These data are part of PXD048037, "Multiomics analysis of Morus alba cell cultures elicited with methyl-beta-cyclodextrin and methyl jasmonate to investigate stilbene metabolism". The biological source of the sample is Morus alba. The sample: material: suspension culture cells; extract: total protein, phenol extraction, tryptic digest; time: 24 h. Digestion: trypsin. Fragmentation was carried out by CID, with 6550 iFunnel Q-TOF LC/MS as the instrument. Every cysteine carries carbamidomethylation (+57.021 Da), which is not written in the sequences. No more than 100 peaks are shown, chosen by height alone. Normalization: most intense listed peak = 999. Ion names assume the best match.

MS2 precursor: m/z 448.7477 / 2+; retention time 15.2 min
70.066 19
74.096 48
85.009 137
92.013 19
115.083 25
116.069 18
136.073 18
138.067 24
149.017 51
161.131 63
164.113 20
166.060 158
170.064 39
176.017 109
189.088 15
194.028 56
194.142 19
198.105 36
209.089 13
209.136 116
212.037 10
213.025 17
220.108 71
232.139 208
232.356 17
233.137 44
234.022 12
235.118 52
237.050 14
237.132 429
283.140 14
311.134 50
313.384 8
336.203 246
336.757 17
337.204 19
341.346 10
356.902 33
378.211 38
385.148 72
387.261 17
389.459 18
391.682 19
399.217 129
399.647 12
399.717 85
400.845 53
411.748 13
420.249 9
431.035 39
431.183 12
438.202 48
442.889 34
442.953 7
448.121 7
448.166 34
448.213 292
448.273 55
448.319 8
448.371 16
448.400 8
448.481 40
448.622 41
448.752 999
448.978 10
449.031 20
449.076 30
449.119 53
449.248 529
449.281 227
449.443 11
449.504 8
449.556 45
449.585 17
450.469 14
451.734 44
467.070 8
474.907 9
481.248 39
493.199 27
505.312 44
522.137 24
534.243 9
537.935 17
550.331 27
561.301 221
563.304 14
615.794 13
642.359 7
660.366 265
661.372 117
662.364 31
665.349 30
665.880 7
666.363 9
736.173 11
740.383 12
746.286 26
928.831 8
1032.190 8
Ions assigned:
| m/z | ion |
|---|---|
| 232.139 | y2 +GR |
| 561.301 | y5 +LTD |
| 660.366 | y6 +V |
| 399.217 | y7(2+) +H |
| 237.132 | b2 +VH |
| 336.203 | b3 +V |
| 550.331 | b5 +LT |
| 665.349 | b6 +D |
| 431.183 | y4-17 |
| 642.359 | y6-18 |
| 209.136 | a2 |
| 448.752 | precursor(2+) |
| 337.204 | b3 isotope |
| 399.717 | y7(2+) isotope |
| 661.372 | y6 isotope |
Likeliest peptide: VHVLTDGR
Reliability: probable
Could also be: nothing close
Mods: none
Mass error: -7.5 ppm
Intensity explained: 46%
Cleavages seen: 5 of 7
Protein match: 2,3-bisphosphoglycerate-independent phosphoglycerate mutase (L484_022764, W9SCE4)
Residues: 163-170
Measured neutral mass: 895.481 Da